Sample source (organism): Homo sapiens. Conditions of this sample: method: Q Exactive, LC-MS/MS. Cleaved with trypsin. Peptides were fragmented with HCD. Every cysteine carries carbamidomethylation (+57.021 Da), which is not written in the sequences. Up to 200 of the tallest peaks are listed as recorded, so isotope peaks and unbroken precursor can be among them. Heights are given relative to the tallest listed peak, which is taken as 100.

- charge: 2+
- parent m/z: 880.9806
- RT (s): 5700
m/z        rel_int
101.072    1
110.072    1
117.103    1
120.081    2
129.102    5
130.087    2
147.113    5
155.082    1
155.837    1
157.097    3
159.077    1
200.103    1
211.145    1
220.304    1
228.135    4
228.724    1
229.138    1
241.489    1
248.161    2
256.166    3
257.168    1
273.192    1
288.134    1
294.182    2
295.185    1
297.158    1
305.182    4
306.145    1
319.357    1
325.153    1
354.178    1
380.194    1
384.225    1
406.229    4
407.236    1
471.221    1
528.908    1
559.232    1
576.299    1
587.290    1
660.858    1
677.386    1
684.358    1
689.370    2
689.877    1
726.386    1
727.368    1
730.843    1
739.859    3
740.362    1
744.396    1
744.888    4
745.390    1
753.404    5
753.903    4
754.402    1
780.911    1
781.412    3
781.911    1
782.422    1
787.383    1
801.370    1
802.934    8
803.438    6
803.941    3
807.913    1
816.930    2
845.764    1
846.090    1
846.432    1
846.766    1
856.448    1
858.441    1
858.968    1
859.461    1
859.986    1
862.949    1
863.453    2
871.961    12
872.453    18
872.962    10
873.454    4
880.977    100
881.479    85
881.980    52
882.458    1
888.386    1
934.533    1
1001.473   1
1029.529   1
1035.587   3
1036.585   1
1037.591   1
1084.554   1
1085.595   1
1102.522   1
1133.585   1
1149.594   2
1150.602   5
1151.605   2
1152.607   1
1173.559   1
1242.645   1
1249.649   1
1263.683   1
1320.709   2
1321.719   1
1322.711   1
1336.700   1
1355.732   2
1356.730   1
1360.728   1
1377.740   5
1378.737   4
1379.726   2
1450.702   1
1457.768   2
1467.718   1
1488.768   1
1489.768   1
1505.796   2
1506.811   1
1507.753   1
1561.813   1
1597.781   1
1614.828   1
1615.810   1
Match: GVVQGGLDTTRSALTGTK [secure, 99%]
PTMs: none
Elemental formula: C73H129N23O27
Mass error: +2.2 ppm
From protein: Perilipin-4 (PLIN4, Q96Q06)
Location: 119-136
Annotation:
  101.072 imm(Q)
  129.102 a2
  130.087 y1-NH3
  147.113 y1
  157.097 b2
  159.077 int. SA
  228.135 int. VQ
  229.138 int. VQ 13C
  248.161 y2
  256.166 b3
  257.168 b3 13C
  305.182 y3
  384.225 b4
  406.229 y4
  407.236 y4 13C
  660.858 y13²⁺
  677.386 y7
  689.370 y14²⁺
  689.877 y14²⁺ 13C
  726.386 b8
  744.396 y15-H2O²⁺
  744.888 y15-NH3²⁺
  745.390 y15-NH3²⁺ 13C
  753.404 y15²⁺
  753.903 y15²⁺ 13C
  754.402 y15²⁺ 13C2
  802.934 y16²⁺
  803.438 y16²⁺ 13C
  803.941 y16²⁺ 13C2
  807.913 b17²⁺
  871.961 prec-H2O²⁺
  872.453 prec-NH3²⁺
  872.962 prec-NH3²⁺ 13C
  880.977 prec²⁺
  881.479 prec²⁺ 13C
  881.980 prec²⁺ 13C2
  934.533 y9
  1035.587 y10
  1036.585 y10 13C
  1037.591 y10 13C2
  1133.585 y11-NH3
  1150.602 y11
  1151.605 y11 13C
  1152.607 y11 13C2
  1242.645 b13
  1263.683 y12
  1320.709 y13
  1321.719 y13 13C
  1322.711 y13 13C2
  1355.732 b14
  1356.730 b14 13C
  1360.728 y14-NH3
  1377.740 y14
  1378.737 y14 13C
  1488.768 y15-NH3
  1489.768 y15-NH3 13C
  1505.796 y15
  1506.811 y15 13C
  1614.828 b17